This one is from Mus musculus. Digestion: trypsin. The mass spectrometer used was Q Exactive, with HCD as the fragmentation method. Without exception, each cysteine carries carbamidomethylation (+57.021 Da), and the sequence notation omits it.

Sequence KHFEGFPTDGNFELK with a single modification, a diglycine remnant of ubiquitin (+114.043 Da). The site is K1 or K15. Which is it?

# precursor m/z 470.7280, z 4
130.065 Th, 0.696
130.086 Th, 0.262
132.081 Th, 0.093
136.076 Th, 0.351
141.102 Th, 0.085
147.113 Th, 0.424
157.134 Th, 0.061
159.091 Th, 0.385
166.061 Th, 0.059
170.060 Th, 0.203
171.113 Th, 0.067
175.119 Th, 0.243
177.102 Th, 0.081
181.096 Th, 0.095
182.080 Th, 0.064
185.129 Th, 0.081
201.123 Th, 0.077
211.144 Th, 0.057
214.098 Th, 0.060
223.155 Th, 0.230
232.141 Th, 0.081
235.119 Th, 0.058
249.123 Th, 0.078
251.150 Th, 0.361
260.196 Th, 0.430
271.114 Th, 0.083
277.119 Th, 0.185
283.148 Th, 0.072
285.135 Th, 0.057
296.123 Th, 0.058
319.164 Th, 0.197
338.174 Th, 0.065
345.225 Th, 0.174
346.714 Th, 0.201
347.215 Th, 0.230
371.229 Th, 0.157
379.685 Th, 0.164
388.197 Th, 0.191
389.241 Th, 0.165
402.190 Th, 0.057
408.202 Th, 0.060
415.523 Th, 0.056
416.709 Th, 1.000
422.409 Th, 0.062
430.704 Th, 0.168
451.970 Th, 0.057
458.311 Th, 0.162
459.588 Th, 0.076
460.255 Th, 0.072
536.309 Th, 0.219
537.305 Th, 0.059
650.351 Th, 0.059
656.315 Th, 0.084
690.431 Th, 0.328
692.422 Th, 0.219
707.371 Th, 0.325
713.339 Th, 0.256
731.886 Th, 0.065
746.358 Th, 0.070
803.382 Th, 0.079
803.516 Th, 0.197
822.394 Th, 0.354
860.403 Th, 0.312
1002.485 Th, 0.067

K1 carries the modification: K(gg)HFEGFPTDGNFELK. K1 accounts for y1 at 147.113, y2 at 260.196 and y7 at 822.394, which K15 cannot do.

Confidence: 99%
Peak labels:
130.086: y1-NH3
147.113: y1
260.196: y2
371.229: y3-H2O
389.241: y3
430.704: b6++
536.309: y4
650.351: y5
656.315: b4
707.371: y6
713.339: b5
822.394: y7
860.403: b6
1002.485: y9-H2O